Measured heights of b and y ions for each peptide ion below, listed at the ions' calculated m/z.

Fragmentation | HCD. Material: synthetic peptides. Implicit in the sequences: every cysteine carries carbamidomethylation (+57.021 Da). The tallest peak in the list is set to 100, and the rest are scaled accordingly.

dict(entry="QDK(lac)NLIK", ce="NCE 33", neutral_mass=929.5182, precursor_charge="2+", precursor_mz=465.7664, peaks=[(147.113, 64.6, "y1"), (244.093, 100.0, "b2"), (260.197, 22.0, "y2"), (373.281, 13.8, "y3"), (444.209, 8.0, "b3"), (487.324, 20.9, "y4"), (687.440, 52.8, "y5")])

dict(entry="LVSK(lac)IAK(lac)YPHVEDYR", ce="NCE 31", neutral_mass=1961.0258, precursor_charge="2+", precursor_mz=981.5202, peaks=[(175.119, 100.0, "y1"), (213.160, 19.5, "b2"), (300.192, 8.6, "b3"), (338.182, 93.8, "y2"), (453.209, 17.2, "y3"), (500.308, 25.0, "b4"), (582.252, 29.3, "y4"), (613.392, 4.6, "b5"), (675.328, 4.7, "y10++"), (681.320, 20.3, "y5"), (684.429, 9.2, "b6"), (818.379, 8.9, "y6"), (884.545, 7.5, "b7"), (915.432, 79.3, "y7"), (924.978, 3.3, "y14++"), (1047.609, 0.9, "b8"), (1078.495, 47.3, "y8"), (1278.611, 13.7, "y9"), (1349.648, 62.7, "y10"), (1462.733, 23.6, "y11"), (1624.858, 1.5, "b13"), (1749.881, 10.7, "y13")])

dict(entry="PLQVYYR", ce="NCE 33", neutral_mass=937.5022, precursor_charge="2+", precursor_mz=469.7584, peaks=[(175.119, 37.1, "y1"), (211.144, 22.1, "b2"), (338.182, 10.0, "y2"), (339.203, 15.2, "b3"), (438.271, 1.2, "b4"), (501.246, 25.9, "y3"), (600.314, 47.7, "y4"), (728.373, 100.0, "y5"), (841.457, 67.7, "y6")])

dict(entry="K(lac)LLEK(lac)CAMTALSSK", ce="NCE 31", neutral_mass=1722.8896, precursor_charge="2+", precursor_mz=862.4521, peaks=[(147.113, 26.4, "y1"), (234.145, 26.0, "y2"), (314.207, 100.0, "b2"), (321.177, 55.2, "y3"), (427.292, 75.4, "b3"), (434.261, 34.8, "y4"), (505.298, 28.3, "y5"), (556.334, 18.0, "b4"), (559.783, 1.8, "b8++"), (606.346, 33.4, "y6"), (705.852, 0.3, "y12++"), (737.386, 23.8, "y7"), (756.450, 4.4, "b5"), (789.399, 4.4, "b13++"), (808.423, 35.1, "y8")])

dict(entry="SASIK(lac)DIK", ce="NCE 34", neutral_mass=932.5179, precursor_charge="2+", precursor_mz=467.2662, peaks=[(147.113, 29.8, "y1"), (159.076, 57.8, "b2"), (246.108, 12.3, "b3"), (260.197, 57.2, "y2"), (288.174, 0.5, "y4++"), (337.671, 0.5, "b6++"), (344.716, 3.0, "y5++"), (359.193, 0.6, "b4"), (375.224, 26.4, "y3"), (388.232, 1.6, "y6++"), (575.340, 89.1, "y4"), (674.336, 9.9, "b6"), (688.424, 24.8, "y5"), (775.456, 100.0, "y6"), (846.493, 8.4, "y7")])

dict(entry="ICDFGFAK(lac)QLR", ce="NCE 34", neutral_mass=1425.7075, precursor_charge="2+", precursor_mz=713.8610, peaks=[(175.119, 19.0, "y1"), (288.203, 9.2, "y2"), (416.262, 13.4, "y3"), (519.790, 1.6, "y8++"), (616.378, 22.1, "y4"), (687.415, 42.8, "y5"), (834.483, 27.4, "y6"), (891.505, 87.9, "y7"), (1038.573, 60.0, "y8"), (1153.600, 100.0, "y9")])

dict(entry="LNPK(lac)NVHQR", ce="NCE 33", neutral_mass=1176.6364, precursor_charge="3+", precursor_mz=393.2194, peaks=[(175.119, 54.4, "y1"), (220.622, 7.3, "y3++"), (228.134, 13.2, "b2"), (270.156, 1.9, "y4++"), (303.178, 38.4, "y2"), (327.178, 5.3, "y5++"), (427.236, 21.1, "y6++"), (440.236, 46.9, "y3"), (475.762, 47.4, "y7++"), (539.305, 30.6, "y4"), (653.348, 100.0, "y5"), (853.464, 60.2, "y6")])

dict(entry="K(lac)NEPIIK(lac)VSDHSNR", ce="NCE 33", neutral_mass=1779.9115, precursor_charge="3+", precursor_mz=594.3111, peaks=[(175.119, 46.9, "y1"), (257.130, 6.0, "y4++"), (289.162, 6.5, "y2"), (314.644, 4.2, "y5++"), (315.166, 73.5, "b2"), (358.160, 9.5, "y6++"), (376.194, 14.9, "y3"), (407.694, 8.0, "y7++"), (444.209, 55.9, "b3"), (507.752, 27.7, "y8++"), (513.253, 63.6, "y4"), (541.262, 3.3, "b4"), (564.294, 42.5, "y9++"), (620.836, 13.1, "y10++"), (628.280, 20.5, "y5"), (654.346, 16.1, "b5"), (669.362, 89.2, "y11++"), (715.312, 98.9, "y6"), (733.884, 6.0, "y12++"), (767.430, 16.3, "b6"), (790.905, 8.0, "y13++"), (814.380, 100.0, "y7"), (967.546, 2.5, "b7"), (1014.496, 94.4, "y8"), (1127.580, 63.8, "y9"), (1240.664, 12.0, "y10"), (1337.717, 8.5, "y11")])

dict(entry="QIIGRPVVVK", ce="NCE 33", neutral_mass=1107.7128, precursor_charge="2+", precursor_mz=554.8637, peaks=[(147.113, 52.8, "y1"), (242.150, 22.9, "b2"), (246.181, 33.9, "y2"), (345.250, 6.2, "y3"), (355.234, 2.7, "b3"), (377.750, 1.4, "y7++"), (432.277, 5.4, "b8++"), (434.292, 3.3, "y8++"), (481.811, 3.1, "b9++"), (490.834, 3.3, "y9++"), (541.371, 5.0, "y5"), (568.357, 4.2, "b5"), (697.472, 1.9, "y6"), (754.493, 33.6, "y7"), (764.478, 10.2, "b7"), (863.546, 39.7, "b8"), (867.577, 100.0, "y8"), (962.615, 23.7, "b9"), (980.661, 12.5, "y9")])

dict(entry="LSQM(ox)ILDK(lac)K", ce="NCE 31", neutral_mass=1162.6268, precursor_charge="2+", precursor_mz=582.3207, peaks=[(147.113, 46.6, "y1"), (201.123, 47.0, "b2"), (329.182, 21.4, "b3"), (344.716, 1.7, "y5++"), (347.229, 100.0, "y2"), (418.233, 7.5, "y6++"), (462.256, 66.8, "y3"), (476.217, 32.8, "b4"), (482.263, 18.8, "y7++"), (509.268, 2.3, "b8++"), (525.779, 1.0, "y8++"), (575.340, 92.3, "y4"), (589.301, 8.8, "b5"), (688.424, 55.9, "y5"), (702.385, 4.0, "b6"), (817.412, 5.3, "b7"), (835.459, 50.6, "y6"), (963.518, 17.5, "y7"), (1017.529, 0.7, "b8"), (1050.550, 27.0, "y8")])

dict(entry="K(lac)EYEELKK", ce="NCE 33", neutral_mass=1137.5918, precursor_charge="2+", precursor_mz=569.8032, peaks=[(147.113, 60.6, "y1"), (275.208, 68.0, "y2"), (388.292, 51.6, "y3"), (493.229, 8.3, "b3"), (517.334, 30.0, "y4"), (646.377, 100.0, "y5"), (751.314, 11.6, "b5")])

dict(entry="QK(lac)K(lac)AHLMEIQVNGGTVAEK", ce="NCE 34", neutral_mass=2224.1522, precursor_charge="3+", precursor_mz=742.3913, peaks=[(147.113, 53.0, "y1"), (276.155, 23.5, "y2"), (329.182, 26.9, "b2"), (347.193, 61.9, "y3"), (369.201, 27.5, "b5++"), (425.743, 17.4, "b6++"), (446.261, 26.1, "y4"), (491.263, 8.2, "b7++"), (529.298, 7.2, "b3"), (555.784, 40.2, "b8++"), (604.330, 18.8, "y6"), (612.326, 16.5, "b9++"), (661.352, 63.0, "y7"), (676.356, 8.5, "b10++"), (737.394, 16.5, "b5"), (775.394, 100.0, "y8"), (811.422, 5.8, "b13++"), (850.478, 13.3, "b6"), (874.463, 84.6, "y9"), (981.519, 13.3, "b7"), (1002.521, 34.8, "y10"), (1110.561, 24.9, "b8"), (1115.605, 10.5, "y11"), (1223.645, 17.1, "b9"), (1244.648, 9.3, "y12"), (1375.689, 7.3, "y13")])

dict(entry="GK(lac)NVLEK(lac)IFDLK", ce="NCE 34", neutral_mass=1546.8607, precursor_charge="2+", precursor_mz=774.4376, peaks=[(147.113, 30.6, "y1"), (258.145, 100.0, "b2"), (260.197, 35.1, "y2"), (372.188, 72.6, "b3"), (375.224, 26.6, "y3"), (471.256, 27.3, "b4"), (522.292, 45.2, "y4"), (539.313, 9.9, "y8++"), (635.376, 24.7, "y5"), (713.383, 3.4, "b6"), (835.492, 27.1, "y6"), (913.499, 4.9, "b7"), (964.535, 40.1, "y7"), (1077.619, 67.3, "y8"), (1176.688, 14.0, "y9"), (1290.730, 28.4, "y10")])

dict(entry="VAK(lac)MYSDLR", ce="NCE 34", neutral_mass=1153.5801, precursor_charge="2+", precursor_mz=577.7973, peaks=[(171.113, 10.9, "b2"), (175.119, 15.8, "y1"), (288.203, 75.4, "y2"), (333.170, 0.7, "b5++"), (371.229, 41.0, "b3"), (403.230, 3.0, "y3"), (490.262, 15.2, "y4"), (492.745, 6.2, "y7++"), (502.269, 1.3, "b4"), (528.263, 1.0, "y8++"), (653.325, 62.3, "y5"), (665.333, 0.5, "b5"), (784.366, 100.0, "y6"), (984.482, 43.3, "y7"), (1055.519, 22.5, "y8")])